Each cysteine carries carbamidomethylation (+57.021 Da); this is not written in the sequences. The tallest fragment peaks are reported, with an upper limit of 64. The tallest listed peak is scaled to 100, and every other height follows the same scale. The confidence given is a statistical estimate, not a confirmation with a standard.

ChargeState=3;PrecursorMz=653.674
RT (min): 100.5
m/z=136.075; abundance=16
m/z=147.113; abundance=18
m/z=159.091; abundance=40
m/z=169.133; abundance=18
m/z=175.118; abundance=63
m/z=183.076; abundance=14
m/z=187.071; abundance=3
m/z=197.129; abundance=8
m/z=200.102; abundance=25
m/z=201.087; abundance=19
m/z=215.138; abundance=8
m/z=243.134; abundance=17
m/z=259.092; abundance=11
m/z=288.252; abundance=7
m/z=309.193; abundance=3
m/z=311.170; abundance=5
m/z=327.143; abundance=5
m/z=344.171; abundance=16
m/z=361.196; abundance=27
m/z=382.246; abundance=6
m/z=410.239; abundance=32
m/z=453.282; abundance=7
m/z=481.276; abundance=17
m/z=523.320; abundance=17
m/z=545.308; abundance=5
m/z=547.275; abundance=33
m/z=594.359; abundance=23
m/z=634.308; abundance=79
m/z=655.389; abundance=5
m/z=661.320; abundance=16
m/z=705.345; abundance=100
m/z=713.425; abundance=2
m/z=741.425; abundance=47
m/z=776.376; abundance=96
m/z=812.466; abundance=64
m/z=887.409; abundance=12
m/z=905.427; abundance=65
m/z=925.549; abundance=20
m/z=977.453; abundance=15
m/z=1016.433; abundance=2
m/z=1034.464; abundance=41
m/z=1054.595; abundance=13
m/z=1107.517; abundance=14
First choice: APVGGVLFALEEAASWWR
Match probability: 0.99
Modified residues: none
Calculated monoisotopic mass: 1958.0050 Da
Intensity explained: 86%
Bonds covered: 12 of 17
Interpreted peaks: y5 705.35, y6 776.38, y4 634.31, y7 905.43, b9 812.47, y1 175.12, b8 741.43, y8 1034.46, W immonium 159.09, y3 547.28, int(PVGGV) 410.24, y2 361.20, b7 594.36, b10 925.55, int(EA) 201.09, int(PV-CO) 169.13, b6 481.28, int(LE) 243.13, int(PVGGVL) 523.32, y2-NH3 344.17, int(EA-H2O) 183.08, b11 1054.60, y7-H2O 887.41, int(EE) 259.09, int(PV) 197.13, int(LE-CO) 215.14, a6 453.28, int(PVGG) 311.17

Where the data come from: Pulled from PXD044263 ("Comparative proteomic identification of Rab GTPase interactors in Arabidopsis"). Organism(s): Arabidopsis thaliana. Sample details: strain: Col-0; material: roots; treatment: naphthyl acetic acid; dose: 5 µM; time: 3 days after treatment (17 days growth); medium: 0.3x Murashige and Skoog, 1% sucrose, liquid; extract: anti-GFP co-immunoprecipitation of crosslinked microsomes. The protein sample was treated with trypsin for digestion. The mass spectrometer was Q Exactive.